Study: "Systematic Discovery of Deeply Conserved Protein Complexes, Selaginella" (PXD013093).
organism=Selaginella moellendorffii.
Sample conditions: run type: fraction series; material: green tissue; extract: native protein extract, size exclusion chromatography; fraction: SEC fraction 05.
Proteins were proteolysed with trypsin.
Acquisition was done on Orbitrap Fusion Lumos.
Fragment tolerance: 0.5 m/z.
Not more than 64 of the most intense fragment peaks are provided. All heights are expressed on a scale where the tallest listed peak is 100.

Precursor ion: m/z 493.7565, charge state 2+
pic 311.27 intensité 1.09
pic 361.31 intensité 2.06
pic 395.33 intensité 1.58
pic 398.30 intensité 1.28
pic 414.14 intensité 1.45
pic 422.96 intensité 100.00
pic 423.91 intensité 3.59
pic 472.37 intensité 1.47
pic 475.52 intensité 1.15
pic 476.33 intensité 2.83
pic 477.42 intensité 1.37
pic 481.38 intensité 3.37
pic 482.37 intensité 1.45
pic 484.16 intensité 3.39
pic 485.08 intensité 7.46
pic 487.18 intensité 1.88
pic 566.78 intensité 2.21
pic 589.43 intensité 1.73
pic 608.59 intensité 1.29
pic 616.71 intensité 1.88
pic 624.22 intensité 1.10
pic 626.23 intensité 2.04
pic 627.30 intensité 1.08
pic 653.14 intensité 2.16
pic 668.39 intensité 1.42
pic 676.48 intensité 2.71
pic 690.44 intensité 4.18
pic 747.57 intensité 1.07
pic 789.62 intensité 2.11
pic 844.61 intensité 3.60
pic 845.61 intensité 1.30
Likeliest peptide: AAPASIDWR
Probability: 0.99
PTMs: none; Formula: C44H67N13O13; Calculated monoisotopic mass: 985.4981 Da; Mass error: +0.3 ppm; Share of listed intensity explained: 73%; Bond coverage: 5 of 8; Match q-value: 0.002; Order not fixed by the main ion series: P3-A4, W8-R9
Ion assignments: {"y7^2": 422.96, "prec-H2O^2": 485.08, "y7": 844.61, "y3": 476.33, "y5": 676.48, "y2": 361.31, "y7 isotope": 845.61, "b5": 398.30}